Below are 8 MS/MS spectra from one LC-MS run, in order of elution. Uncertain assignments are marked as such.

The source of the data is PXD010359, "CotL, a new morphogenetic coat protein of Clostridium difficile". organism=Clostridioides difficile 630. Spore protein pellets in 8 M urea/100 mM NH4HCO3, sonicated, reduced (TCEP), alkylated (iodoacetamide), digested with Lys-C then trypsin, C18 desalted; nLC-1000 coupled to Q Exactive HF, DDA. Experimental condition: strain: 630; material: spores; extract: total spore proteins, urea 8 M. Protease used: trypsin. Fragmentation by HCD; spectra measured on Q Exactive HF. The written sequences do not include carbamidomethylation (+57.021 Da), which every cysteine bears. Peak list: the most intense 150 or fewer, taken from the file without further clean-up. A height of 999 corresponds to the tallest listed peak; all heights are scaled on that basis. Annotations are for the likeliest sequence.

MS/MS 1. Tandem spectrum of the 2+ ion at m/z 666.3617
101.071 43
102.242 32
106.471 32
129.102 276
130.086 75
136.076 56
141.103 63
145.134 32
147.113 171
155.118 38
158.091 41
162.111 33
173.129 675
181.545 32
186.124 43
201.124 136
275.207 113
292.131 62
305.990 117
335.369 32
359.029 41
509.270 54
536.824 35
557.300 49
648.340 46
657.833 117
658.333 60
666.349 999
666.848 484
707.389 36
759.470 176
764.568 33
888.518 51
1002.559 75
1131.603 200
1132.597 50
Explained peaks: 173.13 = a2; 129.10 = y1-18; 1131.60 = y10; 759.47 = y7; 147.11 = y1; 201.12 = b2; 275.21 = y2; 130.09 = y1-17; 1002.56 = y9; 888.52 = y8; 1132.60 = y10 iso1; 557.30 = y10-18(2+)
Peptide matches:
* TVENEGINSIKK	98%
Elemental formula: C56H98N16O21 | Protein's organism: Clostridioides difficile | Observed mass: 1330.709 Da

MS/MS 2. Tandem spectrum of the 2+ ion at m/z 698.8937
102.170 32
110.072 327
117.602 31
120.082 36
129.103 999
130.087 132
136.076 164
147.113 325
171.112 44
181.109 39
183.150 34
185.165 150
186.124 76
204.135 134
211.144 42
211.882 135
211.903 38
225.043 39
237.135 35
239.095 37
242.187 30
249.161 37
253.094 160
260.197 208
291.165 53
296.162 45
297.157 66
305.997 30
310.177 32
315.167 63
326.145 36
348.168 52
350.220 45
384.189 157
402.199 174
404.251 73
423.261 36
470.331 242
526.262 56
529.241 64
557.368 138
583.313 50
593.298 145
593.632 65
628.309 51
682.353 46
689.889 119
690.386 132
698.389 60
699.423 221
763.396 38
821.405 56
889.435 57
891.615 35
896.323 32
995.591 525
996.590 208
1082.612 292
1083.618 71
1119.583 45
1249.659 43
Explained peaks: 129.10 = y1-18; 995.59 = y9; 147.11 = y1; 1082.61 = y10; 470.33 = y4; 996.59 = y9 iso1; 260.20 = y2; 402.20 = b4; 384.19 = b4-18; 557.37 = y5; 690.39 = parent-17(2+); 130.09 = y1-17; 689.89 = parent-18(2+); 186.12 = internal GK; 1083.62 = y10 iso1; 297.16 = b3-18; 315.17 = b3; 526.26 = internal PNNIS; 1119.58 = b11-18; 211.14 = internal PI; 326.15 = internal PNN; 183.15 = internal PI-28; 242.19 = y2-18
Peptide matches:
* EGKSPNNISPIIK	95%
Elemental formula: C61H105N17O20 | Protein's organism: Clostridioides difficile | Observed mass: 1395.773 Da

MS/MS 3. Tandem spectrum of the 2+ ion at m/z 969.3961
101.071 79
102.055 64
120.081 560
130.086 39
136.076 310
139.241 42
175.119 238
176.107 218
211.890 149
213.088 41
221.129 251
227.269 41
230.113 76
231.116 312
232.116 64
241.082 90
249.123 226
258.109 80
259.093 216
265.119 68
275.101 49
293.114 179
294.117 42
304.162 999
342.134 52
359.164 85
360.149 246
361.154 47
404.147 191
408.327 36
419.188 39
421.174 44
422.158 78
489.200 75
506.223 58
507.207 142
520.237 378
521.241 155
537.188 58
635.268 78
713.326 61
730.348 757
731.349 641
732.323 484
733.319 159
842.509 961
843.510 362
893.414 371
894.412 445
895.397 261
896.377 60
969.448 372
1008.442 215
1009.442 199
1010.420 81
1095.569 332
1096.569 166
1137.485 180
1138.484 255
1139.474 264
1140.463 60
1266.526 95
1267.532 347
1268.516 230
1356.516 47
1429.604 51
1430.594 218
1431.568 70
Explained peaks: none made
Peptide matches: not identified
Observed mass: 1936.778 Da

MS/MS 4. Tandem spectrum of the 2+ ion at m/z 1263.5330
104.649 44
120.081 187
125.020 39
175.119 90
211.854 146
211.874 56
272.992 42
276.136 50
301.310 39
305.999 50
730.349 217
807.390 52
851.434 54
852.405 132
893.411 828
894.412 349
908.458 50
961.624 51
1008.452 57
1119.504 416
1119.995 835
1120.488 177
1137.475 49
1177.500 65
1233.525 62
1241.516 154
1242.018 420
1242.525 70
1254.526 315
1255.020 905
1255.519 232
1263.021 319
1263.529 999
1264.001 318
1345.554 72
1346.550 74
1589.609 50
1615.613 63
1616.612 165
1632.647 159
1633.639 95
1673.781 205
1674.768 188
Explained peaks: none made
Peptide matches: no peptide assigned
Observed mass: 2525.051 Da

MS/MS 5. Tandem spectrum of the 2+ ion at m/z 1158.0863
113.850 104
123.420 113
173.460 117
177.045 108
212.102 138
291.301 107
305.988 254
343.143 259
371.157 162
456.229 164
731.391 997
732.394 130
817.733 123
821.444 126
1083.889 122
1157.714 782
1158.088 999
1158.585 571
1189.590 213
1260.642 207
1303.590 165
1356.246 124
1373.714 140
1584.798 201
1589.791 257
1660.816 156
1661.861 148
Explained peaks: 1158.09 = parent(2+); 731.39 = y7; 1158.59 = parent(2+) iso1; 343.14 = internal PNM; 1589.79 = y15; 1189.59 = y11; 1260.64 = y12; 1584.80 = b15; 456.23 = internal PNMI; 371.16 = internal EPSG; 1660.82 = y16; 1373.71 = y13; 212.10 = internal PN; 732.39 = y7 iso1
Peptide matches:
* KAPNMIASELAESIEPSGEITK	90%
Elemental formula: C99H167N25O36S | Protein's organism: Clostridioides difficile | Observed mass: 2314.158 Da

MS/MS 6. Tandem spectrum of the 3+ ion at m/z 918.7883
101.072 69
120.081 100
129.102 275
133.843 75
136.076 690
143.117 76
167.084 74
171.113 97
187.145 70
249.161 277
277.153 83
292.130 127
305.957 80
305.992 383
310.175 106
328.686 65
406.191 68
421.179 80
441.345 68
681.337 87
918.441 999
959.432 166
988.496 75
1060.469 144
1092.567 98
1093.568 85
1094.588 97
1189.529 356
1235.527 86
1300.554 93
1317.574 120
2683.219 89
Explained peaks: 136.08 = Imm-Y; 1189.53 = y9; 249.16 = a2; 129.10 = y1-18; 959.43 = y7; 1060.47 = y8; 1317.57 = y10; 310.18 = y2; 171.11 = internal GL; 1300.55 = y10-17; 681.34 = y5; 277.15 = b2; 143.12 = internal GL-28; 101.07 = Imm-Q
Peptide matches:
* YIVDKGVEGLTVYQETYDEEIYK	90%
Elemental formula: C126H188N26O43 | Observed mass: 2753.343 Da

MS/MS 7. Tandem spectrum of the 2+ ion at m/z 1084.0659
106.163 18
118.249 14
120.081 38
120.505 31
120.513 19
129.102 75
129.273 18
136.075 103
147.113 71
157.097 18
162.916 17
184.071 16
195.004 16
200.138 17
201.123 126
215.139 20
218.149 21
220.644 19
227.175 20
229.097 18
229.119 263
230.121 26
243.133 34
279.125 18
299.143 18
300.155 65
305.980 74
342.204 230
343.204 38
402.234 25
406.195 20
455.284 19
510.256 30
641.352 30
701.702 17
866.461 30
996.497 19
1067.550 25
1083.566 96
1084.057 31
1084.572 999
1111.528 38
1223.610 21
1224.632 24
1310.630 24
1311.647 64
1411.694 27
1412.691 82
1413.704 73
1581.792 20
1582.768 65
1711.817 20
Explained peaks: none made
Peptide matches: no confident match
Observed mass: 2166.117 Da

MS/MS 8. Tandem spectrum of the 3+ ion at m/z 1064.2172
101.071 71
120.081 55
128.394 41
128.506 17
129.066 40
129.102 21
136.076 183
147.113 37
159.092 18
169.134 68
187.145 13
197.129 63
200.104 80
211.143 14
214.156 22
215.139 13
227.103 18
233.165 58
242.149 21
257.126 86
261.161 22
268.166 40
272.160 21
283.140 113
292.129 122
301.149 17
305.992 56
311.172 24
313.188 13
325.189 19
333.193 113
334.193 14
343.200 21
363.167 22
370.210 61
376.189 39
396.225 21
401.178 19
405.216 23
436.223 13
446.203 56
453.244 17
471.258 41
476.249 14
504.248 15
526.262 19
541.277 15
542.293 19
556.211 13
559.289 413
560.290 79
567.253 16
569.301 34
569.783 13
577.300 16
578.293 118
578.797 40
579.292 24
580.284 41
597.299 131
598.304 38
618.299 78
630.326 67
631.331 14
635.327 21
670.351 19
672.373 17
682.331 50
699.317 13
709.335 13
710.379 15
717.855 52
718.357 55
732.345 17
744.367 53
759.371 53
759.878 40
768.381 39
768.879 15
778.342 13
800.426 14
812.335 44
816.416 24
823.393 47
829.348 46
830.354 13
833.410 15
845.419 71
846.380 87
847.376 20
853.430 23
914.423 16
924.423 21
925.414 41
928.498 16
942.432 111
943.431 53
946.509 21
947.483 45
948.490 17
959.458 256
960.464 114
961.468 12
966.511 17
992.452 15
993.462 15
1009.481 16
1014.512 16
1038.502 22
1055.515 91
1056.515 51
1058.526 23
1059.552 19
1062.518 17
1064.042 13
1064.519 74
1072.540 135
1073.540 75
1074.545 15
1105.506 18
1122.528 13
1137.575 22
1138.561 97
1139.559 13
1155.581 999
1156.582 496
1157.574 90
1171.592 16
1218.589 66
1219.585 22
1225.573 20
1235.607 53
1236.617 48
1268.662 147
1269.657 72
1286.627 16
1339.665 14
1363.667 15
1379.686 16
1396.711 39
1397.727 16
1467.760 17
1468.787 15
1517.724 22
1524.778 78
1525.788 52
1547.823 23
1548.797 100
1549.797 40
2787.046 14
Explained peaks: none made
Peptide matches: none found
Observed mass: 3189.630 Da